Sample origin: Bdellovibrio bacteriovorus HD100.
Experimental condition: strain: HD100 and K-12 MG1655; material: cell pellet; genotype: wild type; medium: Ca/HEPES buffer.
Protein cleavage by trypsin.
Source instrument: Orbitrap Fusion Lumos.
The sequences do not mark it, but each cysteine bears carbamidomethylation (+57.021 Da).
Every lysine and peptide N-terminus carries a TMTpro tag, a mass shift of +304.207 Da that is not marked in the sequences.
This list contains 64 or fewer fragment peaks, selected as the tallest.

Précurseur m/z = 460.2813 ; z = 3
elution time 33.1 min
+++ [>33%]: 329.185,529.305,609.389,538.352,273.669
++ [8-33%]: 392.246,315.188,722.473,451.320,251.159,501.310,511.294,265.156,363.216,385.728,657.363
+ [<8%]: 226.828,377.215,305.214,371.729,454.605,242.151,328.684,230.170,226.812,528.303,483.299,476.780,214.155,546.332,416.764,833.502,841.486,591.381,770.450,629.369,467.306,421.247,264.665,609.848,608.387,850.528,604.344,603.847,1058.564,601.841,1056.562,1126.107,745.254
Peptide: SHQLASK [0.99]
Calculated mass: 1377.8225 Da
Error: -0.3 ppm
Matched intensity: 74%
Bonds covered: 6 of 6
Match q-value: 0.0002
From protein: Acetyl-CoA acyltransferase (Bd1835, Q6MM13)
Residues: 219-225
Species: Bdellovibrio bacteriovorus
Stretches of unproven order: none
Fragment annotation: y1 = 451.320 | y2 = 538.352 | y3 = 609.389 | y4 = 722.473 | y5 = 850.528 | b1 = 392.246 | b2 = 529.305 | b2 2+ = 265.156 | b3 = 657.363 | b3 2+ = 329.185 | b4 = 770.450 | b4 2+ = 385.728 | b5 = 841.486 | b5 2+ = 421.247 | y3-H2O = 591.381 | y5-NH3 = 833.502 | y5-H2O 2+ = 416.764 | b2-H2O = 511.294 | b4-NH3 2+ = 377.215 | a2 = 501.310 | a3 = 629.369 | precursor-NH3 3+ = 454.605 | int(QL-CO) = 214.155 | int(QL) = 242.151 | cleaved tag = 305.214